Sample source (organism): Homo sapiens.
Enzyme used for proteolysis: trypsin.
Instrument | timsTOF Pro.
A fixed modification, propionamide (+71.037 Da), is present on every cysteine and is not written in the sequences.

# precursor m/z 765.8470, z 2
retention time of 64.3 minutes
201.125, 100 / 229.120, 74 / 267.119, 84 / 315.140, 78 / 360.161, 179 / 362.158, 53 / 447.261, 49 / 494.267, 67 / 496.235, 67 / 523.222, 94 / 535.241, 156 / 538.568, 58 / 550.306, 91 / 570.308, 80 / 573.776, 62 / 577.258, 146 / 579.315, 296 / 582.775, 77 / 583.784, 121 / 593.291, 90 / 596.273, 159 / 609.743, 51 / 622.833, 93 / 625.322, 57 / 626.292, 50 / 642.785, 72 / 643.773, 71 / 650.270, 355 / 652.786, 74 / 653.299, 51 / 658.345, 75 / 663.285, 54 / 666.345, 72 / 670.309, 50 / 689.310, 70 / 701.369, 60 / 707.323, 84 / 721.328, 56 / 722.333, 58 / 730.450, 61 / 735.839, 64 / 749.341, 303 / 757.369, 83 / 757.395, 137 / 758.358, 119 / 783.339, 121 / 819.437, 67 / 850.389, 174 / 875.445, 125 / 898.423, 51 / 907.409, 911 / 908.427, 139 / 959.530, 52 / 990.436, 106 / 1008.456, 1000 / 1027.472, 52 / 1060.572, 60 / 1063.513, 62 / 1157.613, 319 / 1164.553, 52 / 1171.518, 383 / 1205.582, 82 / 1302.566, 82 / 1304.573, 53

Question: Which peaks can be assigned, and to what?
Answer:
m/z 535.241: y3
m/z 650.270: y4
m/z 749.341: y5
m/z 850.389: y6
m/z 907.409: y7
m/z 1008.456: y8
m/z 1171.518: y9
m/z 1302.566: y10
m/z 229.120: b2
m/z 360.161: b3
m/z 523.222: b4
m/z 990.436: y8-H2O
m/z 577.258: y9-H2O²⁺
m/z 642.785: y10-H2O²⁺
m/z 663.285: b6-H2O
m/z 201.125: a2

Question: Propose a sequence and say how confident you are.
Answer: DIMYTGTVDCWR
Probability correct: 0.99
Not ruled out: none

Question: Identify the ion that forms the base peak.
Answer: At m/z 1008.456 the ion is y8, which denotes the last 8 residues (TGTVDCWR), charge 1+.